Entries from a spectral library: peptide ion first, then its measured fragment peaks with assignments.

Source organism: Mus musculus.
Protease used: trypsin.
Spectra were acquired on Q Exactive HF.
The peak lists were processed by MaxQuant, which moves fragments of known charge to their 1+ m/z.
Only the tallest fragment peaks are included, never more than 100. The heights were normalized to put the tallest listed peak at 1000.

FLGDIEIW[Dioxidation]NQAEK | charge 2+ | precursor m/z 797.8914
143.471 Th, 17 / 147.112 Th, 24 (y1) / 149.023 Th, 44 / 155.108 Th, 17 / 156.292 Th, 15 / 169.756 Th, 18 / 185.467 Th, 18 / 197.345 Th, 22 / 201.123 Th, 30 / 228.673 Th, 24
233.165 Th, 950 (a2) / 234.144 Th, 22 / 243.133 Th, 45 (int IE) / 246.214 Th, 19 / 254.686 Th, 19 / 258.144 Th, 47 (y2-H2O) / 261.159 Th, 332 (b2) / 284.087 Th, 63 / 286.139 Th, 230 (int LGD) / 297.861 Th, 20
312.049 Th, 36 / 318.181 Th, 111 (b3) / 347.193 Th, 75 (y3) / 371.229 Th, 35 / 413.130 Th, 59 / 433.208 Th, 329 (b4) / 484.969 Th, 26 / 518.297 Th, 39 / 544.172 Th, 50 / 560.167 Th, 63
579.281 Th, 54 / 589.292 Th, 111 (y5) / 631.818 Th, 28 / 669.264 Th, 28 / 685.295 Th, 26 / 729.320 Th, 29 / 790.341 Th, 54 (y6-NH3) / 807.362 Th, 344 (y6) / 841.371 Th, 45 / 859.966 Th, 40
920.447 Th, 451 (y7) / 1035.049 Th, 28 / 1049.491 Th, 811 (y8) / 1162.574 Th, 333 (y9) / 1187.306 Th, 48 / 1205.535 Th, 33 / 1277.596 Th, 84 (y10) / 1280.104 Th, 31 / 1334.622 Th, 1000 (y11)
Reliability: strong